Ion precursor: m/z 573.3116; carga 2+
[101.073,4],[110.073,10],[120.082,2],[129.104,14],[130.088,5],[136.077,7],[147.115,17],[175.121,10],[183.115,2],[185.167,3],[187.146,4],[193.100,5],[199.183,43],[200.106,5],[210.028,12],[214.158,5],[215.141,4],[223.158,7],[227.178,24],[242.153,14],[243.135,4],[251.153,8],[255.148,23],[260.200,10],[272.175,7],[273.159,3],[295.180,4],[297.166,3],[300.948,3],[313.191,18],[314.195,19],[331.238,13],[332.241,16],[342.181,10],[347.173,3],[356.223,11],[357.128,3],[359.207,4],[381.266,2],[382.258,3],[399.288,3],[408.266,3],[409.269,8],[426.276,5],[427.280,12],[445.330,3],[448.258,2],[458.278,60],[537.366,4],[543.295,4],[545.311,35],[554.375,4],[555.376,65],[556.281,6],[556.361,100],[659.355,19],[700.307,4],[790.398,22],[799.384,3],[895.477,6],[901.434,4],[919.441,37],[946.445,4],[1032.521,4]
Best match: LLEMNPTTAR, very high
Mods: none
Chemical formula: C48H84N14O16S
Theoretical neutral mass: 1144.5910 Da
Explained intensity: 27%
Bond coverage: 7 of 9
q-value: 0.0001
Source protein: Cadmium-translocating P-type ATPase (cadA, A0ABS7V426)
Precursor neutral mass: 1144.609 Da
Matched peaks:
199.18	a2
919.44	y8
545.31	y5
227.18	b2
790.40	y7
659.36	y6
356.22	b3
175.12	y1
1032.52	y9
901.43	y8-H2O
273.16	y5++
448.26	y4

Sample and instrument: Conditions of this sample: material: bacterial cells; medium: meat simulation medium; time: exponential growth phase. The protein sample was treated with trypsin for digestion. Note that the data were acquired on Q Exactive HF-X with HCD fragmentation.